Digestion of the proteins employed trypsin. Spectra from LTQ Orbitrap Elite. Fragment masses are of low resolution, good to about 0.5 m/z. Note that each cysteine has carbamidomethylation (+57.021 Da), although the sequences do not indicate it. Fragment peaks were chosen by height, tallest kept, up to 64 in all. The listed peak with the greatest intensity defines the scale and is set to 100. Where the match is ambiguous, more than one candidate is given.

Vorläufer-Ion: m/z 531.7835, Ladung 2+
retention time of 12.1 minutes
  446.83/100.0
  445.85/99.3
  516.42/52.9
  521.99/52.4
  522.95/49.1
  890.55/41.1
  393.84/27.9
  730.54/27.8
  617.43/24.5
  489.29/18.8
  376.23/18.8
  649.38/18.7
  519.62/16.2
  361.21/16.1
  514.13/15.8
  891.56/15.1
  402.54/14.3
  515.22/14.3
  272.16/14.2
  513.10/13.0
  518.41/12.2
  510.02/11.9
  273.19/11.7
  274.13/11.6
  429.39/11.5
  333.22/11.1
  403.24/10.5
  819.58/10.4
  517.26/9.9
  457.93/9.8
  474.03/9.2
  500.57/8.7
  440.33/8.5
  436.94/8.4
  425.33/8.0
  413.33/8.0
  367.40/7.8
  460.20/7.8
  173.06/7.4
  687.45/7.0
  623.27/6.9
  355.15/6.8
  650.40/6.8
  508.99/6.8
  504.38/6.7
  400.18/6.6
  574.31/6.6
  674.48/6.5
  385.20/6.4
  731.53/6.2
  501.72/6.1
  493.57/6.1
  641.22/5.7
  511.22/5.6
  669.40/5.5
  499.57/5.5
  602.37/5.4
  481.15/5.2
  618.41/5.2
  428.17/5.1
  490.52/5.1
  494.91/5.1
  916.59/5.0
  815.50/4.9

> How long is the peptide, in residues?
It has 9 residues.

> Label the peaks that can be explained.
y3 = 376.23, y4 = 489.29, y5 = 617.43, y6 = 730.54, y7 = 890.55, y7++ = 445.85, b2 = 173.06, b3 = 333.22, b5 = 574.31, b6 = 687.45, b8 = 916.59, y7-H2O++ = 436.94, b4-H2O = 428.17, b6-H2O = 669.40, y5 M+1 = 618.41, y6 M+1 = 731.53, y7 M+1 = 891.56

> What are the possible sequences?
TACLQLTQK - 99%